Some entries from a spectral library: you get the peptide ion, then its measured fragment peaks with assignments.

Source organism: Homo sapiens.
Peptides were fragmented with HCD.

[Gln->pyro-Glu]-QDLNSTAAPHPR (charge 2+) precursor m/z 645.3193
175.120|6 "y1"; 202.083|6 "int. NS"; 207.125|4; 228.135|12 "int. LN"; 255.146|4 "y2-NH3";
272.173|55 "y2"; 312.157|8 "a3"; 315.042|7; 340.152|12 "b3"; 400.713|5;
409.174|19; 409.232|7 "y3"; 418.726|5 "y8^2+"; 426.201|8 "a4"; 436.183|4 "b4-H2O";
454.196|34 "b4"; 467.236|4 "y9-NH3^2+"; 475.747|6 "y9^2+"; 496.994|7; 506.286|100 "y4";
523.218|12 "b5-H2O"; 541.228|20 "b5"; 577.324|57 "y5"; 589.232|7; 606.255|13;
607.248|10; 624.266|13 "b6-H2O"; 627.307|5; 627.803|9; 636.313|9 "precursor-H2O^2+";
636.810|22 "precursor-NH3^2+"; 648.361|64 "y6"; 678.278|7; 695.304|24 "b7-H2O"; 749.410|47 "y7";
800.419|13; 836.442|39 "y8"; 933.460|4 "y9-NH3"; 950.486|8 "y9"; 1018.463|11 "b10"
Match confidence: confident

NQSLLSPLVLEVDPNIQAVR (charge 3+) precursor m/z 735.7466
159.092|6; 175.119|9 "y1"; 185.165|4 "int. LV-CO"; 197.129|5; 201.123|5 "int. SL";
211.144|4 "int. PL"; 213.160|4 "int. LV"; 215.139|9 "int. LE-CO"; 226.083|5 "b2-NH3"; 243.108|13 "b2";
243.134|13 "int. LE"; 310.212|5 "int. PLV"; 312.130|6 "b3-H2O"; 330.140|5 "b3"; 345.225|5 "y3";
370.700|4; 397.248|4 "int. SPLV"; 399.236|14 "y7^2+"; 425.211|7 "b4-H2O"; 443.225|4 "b4";
473.282|8 "y4"; 476.778|8; 510.329|4; 552.340|4 "int. PLVLE"; 556.310|6 "b5";
625.332|8 "b6-H2O"; 626.319|4 "b6-NH3"; 643.341|6 "b6"; 700.411|5 "y6"; 797.463|100 "y7";
836.462|4; 853.477|17 "b8"; 865.488|4; 912.489|40 "y8"; 934.534|4 "b9-H2O";
935.528|6 "b9-NH3"; 952.548|13 "b9"; 1011.559|28 "y9"; 1140.602|23 "y10"; 1253.688|12 "y11"
Match confidence: confident

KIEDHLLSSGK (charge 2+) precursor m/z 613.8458
110.073|7 "imm. H"; 129.104|100 "y1-H2O"; 130.088|10 "y1-NH3"; 147.115|13 "y1"; 186.127|9 "y2-H2O";
197.167|19; 204.137|26 "y2"; 214.194|6 "a2"; 224.179|6 "b2-H2O"; 242.189|10 "b2";
251.153|4 "int. HL"; 253.096|5 "int. DH"; 291.170|20 "y3"; 360.192|5 "y4-H2O"; 364.128|5 "int. EDH-H2O";
371.232|6 "b3"; 378.203|38 "y4"; 382.142|12 "int. EDH"; 477.217|5; 486.263|15 "b4";
491.289|27 "y5"; 495.227|14 "int. IEDH"; 549.801|5 "y10^2+"; 604.374|18 "y6"; 604.844|6 "precursor-H2O^2+";
605.330|13 "precursor-NH3^2+"; 608.311|16; 623.322|10 "b5"; 708.413|4 "a6"; 721.398|5;
736.406|17 "b6"; 741.435|32 "y7"; 849.492|14 "b7"; 856.464|20 "y8"; 936.529|7 "b8";
967.500|11 "y9-H2O"; 985.507|67 "y9"; 1023.553|5 "b9"; 1080.580|10 "b10"; 1098.595|33 "y10"
Match confidence: confident